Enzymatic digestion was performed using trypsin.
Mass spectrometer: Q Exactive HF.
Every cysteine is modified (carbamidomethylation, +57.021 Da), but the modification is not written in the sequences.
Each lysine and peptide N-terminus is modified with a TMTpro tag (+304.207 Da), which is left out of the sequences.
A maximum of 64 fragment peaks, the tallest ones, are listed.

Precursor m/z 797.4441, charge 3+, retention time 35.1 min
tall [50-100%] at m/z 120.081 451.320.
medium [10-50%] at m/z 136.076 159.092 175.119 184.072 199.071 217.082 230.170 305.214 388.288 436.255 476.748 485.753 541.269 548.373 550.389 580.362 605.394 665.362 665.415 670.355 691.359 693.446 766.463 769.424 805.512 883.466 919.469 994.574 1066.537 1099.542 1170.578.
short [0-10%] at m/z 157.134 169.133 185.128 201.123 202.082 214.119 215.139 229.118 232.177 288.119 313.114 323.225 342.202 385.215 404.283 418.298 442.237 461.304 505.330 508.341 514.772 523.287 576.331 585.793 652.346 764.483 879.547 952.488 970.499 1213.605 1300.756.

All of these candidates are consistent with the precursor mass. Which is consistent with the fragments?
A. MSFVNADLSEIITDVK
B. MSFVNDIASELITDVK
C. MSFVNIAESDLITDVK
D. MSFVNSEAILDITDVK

The answer is D. Tally of matched b and y ions: 10 for A, 10 for B, 10 for C and 14 for D.

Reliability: high
Fragment annotation:
Imm-F	120.081
int(AI-CO)	157.134
int(NS-H2O)	184.072
int(AI)	185.128
int(SE-H2O)	199.071
int(LD-CO)	201.123
int(NS)	202.082
int(VN)	214.119
int(IT)	215.139
int(SE)	217.082
int(LD)	229.118
int(SEA)	288.119
cleaved tag	305.214
int(ILD)	342.202
b1	436.255
y1	451.320
b2	523.287
y2	550.389
b3-H2O	652.346
y3	665.415
b3	670.355
y4	766.463
b4	769.424
y5	879.547
b5	883.466
b6-H2O	952.488
b6	970.499
y6	994.574
b7	1099.542
b8	1170.578